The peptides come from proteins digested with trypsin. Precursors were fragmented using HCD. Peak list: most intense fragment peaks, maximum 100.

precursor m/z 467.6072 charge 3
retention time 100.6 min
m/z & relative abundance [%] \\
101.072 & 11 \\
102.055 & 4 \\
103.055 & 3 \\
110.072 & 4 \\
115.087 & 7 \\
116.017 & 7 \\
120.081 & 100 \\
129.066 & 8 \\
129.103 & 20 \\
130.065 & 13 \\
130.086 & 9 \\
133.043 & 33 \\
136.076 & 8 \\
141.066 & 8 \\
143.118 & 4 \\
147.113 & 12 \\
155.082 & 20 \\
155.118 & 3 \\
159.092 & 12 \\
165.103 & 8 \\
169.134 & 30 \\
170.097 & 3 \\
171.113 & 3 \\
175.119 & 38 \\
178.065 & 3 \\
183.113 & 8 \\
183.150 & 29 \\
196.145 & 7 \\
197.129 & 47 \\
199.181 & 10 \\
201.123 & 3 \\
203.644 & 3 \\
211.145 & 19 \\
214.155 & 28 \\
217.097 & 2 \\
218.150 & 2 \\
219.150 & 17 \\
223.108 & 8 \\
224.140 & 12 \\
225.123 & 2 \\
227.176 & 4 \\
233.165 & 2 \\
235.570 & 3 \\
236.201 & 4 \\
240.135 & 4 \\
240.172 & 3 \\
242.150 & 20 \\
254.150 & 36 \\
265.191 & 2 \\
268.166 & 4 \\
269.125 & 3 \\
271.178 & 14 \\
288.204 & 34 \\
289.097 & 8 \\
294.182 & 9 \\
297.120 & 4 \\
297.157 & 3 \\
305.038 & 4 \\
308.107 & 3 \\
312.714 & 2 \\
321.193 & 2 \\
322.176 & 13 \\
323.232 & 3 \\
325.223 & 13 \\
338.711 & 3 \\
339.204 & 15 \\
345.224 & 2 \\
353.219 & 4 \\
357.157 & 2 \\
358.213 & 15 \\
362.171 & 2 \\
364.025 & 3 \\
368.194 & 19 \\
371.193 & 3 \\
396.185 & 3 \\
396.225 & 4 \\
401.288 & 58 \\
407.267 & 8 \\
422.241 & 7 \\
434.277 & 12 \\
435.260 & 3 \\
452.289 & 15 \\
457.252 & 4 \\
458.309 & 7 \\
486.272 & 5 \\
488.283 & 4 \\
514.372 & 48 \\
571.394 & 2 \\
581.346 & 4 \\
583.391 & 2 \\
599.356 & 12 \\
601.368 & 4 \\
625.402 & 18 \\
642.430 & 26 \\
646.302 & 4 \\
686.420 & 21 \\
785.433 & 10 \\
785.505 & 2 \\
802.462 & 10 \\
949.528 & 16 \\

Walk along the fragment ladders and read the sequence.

Precursor record: m/z 467.6072 | charge 3+ | neutral mass 1399.800 Da.

y series (read from the C-terminus; start 19.018, water plus a proton):
y1 175.119: +156.101 = R
y2 288.204: +113.085 = L/I
y3 401.288: +113.084 = L/I
y4 514.372: +113.084 = L/I
y5 642.430: +128.058 = Q
y6 802.462: +160.032 = C(+57.02)
y7 949.528: +147.066 = F
The whole peptide (MH+) lies 451.28 above the last y ion, matching an open gap

From the N-terminus, the b series, with one proton (1.007) as its origin:
b2 242.150: +241.143 = a gap that fits L/I + Q (order open)
b3 339.204: +97.054 = P
b4 452.289: +113.085 = L/I
b5 599.356: +147.067 = F

Together the steps give {241.143}PLFC[Carbamidomethyl]QLLLR, with each open stretch written as its mass. Mass does not tell L from I, so L stands for either.

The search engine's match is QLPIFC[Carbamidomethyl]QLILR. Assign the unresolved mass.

241.143: QL, 241.143 by calculation
Calculated mass 1399.801 Da; observed 1399.800 Da.

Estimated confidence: almost certain
Annotation: {"101.072": "a1", "120.081": "immonium F", "133.043": "immonium C(cam)", "175.119": "y1", "183.150": "int LP-CO", "199.181": "int LI-CO", "211.145": "int LP", "214.155": "a2", "224.140": "b2-H2O", "225.123": "b2-NH3", "227.176": "int LI", "242.150": "b2", "271.178": "y2-NH3", "288.204": "y2", "289.097": "int C[Carbamidomethyl]Q", "308.107": "int FC[Carbamidomethyl]", "321.193": "b3-H2O", "322.176": "b3-NH3", "339.204": "b3", "358.213": "int PIF", "401.288": "y3", "434.277": "b4-H2O", "435.260": "b4-NH3", "452.289": "b4", "514.372": "y4", "581.346": "b5-H2O", "599.356": "b5", "625.402": "y5-NH3", "642.430": "y5", "646.302": "int PIFC[Carbamidomethyl]Q", "785.433": "y6-NH3", "802.462": "y6", "949.528": "y7"}